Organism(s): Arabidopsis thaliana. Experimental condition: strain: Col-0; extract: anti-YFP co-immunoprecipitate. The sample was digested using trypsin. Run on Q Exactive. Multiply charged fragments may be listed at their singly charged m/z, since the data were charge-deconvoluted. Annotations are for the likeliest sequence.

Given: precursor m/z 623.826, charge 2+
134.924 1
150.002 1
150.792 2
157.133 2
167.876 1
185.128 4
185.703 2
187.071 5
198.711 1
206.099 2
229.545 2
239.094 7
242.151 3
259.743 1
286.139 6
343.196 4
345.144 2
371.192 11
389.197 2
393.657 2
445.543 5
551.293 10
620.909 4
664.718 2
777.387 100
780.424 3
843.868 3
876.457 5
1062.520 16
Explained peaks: 551.293 (y5); 777.387 (y7); 389.197 (y7^2+); 876.457 (y8); 1062.520 (y10); 185.128 (b2); 242.151 (b3); 371.192 (b4); 157.133 (a2); 343.196 (a4); 187.071 (GE internal); 286.139 (GEV internal)
Top candidate: ALGEVPEGGYVR
Conf.: 90%
PTMs: none
Elemental formula: C55H87N15O18
Calculated monoisotopic mass: 1245.6354 Da
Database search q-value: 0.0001
Observed mass: 1245.637 Da
Residues whose order the peaks leave open: A1-L2, P6-E7, G8-R12